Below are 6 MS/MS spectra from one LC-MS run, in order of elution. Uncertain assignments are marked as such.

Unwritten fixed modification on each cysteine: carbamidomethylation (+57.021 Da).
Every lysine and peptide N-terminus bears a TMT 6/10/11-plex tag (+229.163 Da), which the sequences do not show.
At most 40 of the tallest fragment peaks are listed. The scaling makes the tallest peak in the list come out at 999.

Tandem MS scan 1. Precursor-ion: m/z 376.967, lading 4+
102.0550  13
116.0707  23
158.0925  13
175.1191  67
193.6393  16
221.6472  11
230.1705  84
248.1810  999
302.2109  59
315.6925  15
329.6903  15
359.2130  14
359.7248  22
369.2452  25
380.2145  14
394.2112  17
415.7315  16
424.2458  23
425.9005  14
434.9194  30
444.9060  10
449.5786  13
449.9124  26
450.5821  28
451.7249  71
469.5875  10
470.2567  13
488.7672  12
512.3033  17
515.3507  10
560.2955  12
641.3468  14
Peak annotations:
102.0550 E immonium
158.0925 y1-NH3
175.1191 y1
193.6393 b1 2+
230.1705 tag ion
302.2109 y3 2+
329.6903 b3 2+
359.7248 y4 2+
394.2112 b4 2+
415.7315 y5-NH3 2+
424.2458 y5 2+
451.7249 b5 2+
488.7672 y6 2+
512.3033 b2-NH3
515.3507 y2-NH3
560.2955 y7 2+
641.3468 b3-NH3
Peptide call: RE[Methyl]EEDAKR (prob. 0.75); alternatively REE[Methyl]EDAKR (prob. 0.10)
Organism: Mus musculus

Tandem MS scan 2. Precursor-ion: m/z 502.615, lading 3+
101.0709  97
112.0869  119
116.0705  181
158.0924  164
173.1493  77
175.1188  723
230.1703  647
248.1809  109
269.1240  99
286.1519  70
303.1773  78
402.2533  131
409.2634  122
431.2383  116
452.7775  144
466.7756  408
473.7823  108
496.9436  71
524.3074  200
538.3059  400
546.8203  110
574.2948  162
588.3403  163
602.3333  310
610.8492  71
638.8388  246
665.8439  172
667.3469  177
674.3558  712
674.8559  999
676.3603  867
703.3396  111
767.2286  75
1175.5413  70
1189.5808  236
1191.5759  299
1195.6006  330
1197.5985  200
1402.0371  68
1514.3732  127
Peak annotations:
101.0709 Q immonium
112.0869 R-NH3 immonium
158.0924 y1-NH3
175.1188 y1
230.1703 tag ion
286.1519 y2-NH3
303.1773 y2
402.2533 b3 2+
431.2383 y3
466.7756 b4 2+
496.9436 precursor-NH3 3+
538.3059 b5 2+
574.2948 y4
602.3333 b6 2+
703.3396 y5
Peptide call: SKEEE[Methyl]QQR (prob. 0.85)
Order not shown by the fragments: S1-E3

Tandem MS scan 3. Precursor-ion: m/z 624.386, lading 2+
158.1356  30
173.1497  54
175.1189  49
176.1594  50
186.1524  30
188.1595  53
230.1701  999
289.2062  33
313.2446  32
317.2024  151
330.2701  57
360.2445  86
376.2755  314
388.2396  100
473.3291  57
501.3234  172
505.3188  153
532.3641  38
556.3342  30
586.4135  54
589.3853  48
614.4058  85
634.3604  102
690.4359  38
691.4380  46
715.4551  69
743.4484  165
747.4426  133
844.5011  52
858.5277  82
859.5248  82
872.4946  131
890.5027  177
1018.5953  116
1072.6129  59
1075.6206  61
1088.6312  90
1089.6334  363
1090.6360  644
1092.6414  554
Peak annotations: nothing assigned
Peptide call: unassigned

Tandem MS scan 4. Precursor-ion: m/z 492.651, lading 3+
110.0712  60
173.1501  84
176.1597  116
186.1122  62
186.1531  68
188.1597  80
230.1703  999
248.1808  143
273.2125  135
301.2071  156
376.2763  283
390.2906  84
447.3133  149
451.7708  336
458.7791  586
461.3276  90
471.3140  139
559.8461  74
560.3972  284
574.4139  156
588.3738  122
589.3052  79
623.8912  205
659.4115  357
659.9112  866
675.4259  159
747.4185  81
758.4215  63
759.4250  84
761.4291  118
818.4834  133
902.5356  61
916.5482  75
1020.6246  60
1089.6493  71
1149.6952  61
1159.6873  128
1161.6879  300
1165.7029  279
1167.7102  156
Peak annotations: nothing assigned
Peptide call: none found

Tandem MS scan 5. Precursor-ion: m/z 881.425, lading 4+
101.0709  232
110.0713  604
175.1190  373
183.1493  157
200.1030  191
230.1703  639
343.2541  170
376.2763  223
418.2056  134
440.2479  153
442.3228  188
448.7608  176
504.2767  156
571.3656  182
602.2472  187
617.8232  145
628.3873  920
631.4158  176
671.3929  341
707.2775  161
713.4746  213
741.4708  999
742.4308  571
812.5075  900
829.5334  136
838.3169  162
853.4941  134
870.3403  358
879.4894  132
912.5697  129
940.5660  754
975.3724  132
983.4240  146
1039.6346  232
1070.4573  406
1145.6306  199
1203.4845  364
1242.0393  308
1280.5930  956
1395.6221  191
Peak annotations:
101.0709 Q immonium
110.0713 H immonium
175.1190 y1
200.1030 int(AQ)
230.1703 tag ion
343.2541 b1
418.2056 y3
442.3228 b2
571.3656 b3
628.3873 b4
707.2775 y5
713.4746 a5
741.4708 b5
812.5075 b6
870.3403 y6
912.5697 a7
940.5660 b7
983.4240 y7
1039.6346 b8
1070.4573 y8
1242.0393 y20 2+
1280.5930 y10
1395.6221 y11
Peptide call: LVEGLAQVPQGHCEEHLDPLSIYCEQDR selected as M+1 (prob. 0.70); alternatively LVEGLAQVPQ[Deamidated]GHCEEHLDPLSIYCEQDR (prob. 0.15)
Organism: Mus musculus

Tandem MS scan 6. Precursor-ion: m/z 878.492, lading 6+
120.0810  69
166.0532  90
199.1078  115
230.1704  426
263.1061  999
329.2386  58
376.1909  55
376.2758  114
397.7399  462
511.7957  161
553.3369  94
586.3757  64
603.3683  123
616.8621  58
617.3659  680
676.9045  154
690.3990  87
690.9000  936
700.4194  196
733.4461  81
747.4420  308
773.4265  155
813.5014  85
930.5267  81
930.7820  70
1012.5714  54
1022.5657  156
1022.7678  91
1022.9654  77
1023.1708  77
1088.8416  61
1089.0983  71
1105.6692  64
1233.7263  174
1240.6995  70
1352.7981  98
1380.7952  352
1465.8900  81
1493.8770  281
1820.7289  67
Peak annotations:
120.0810 F immonium
230.1704 tag ion
329.2386 b1
376.1909 int(LDF)
376.2758 y1
397.7399 y4 2+
511.7957 y6 2+
586.3757 b4
700.4194 b5
773.4265 y11 2+
813.5014 b6
Peptide call: VSAVNIVGQGKPSFCTKPITCKDELAPPTLDLDFRDK selected as M+3 (prob. 0.45); alternatively VSAVNIVGQ[Deamidated]GKPSFCTKPITCKDELAPPTLDLDFRDK selected as M+2 (prob. 0.10)

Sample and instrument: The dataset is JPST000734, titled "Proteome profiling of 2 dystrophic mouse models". Source organism: Mus musculus. Experimental condition: strain: C57BL/6 background; material: tibialis anterior muscle; health: mixed: healthy and Duchenne muscular dystrophy models; time: 16 weeks of age; multiplexed genotypes: wild type, mdx, mdx52 (3 mice each). The proteins were cleaved with trypsin. Instrument and fragmentation method: Q Exactive, HCD.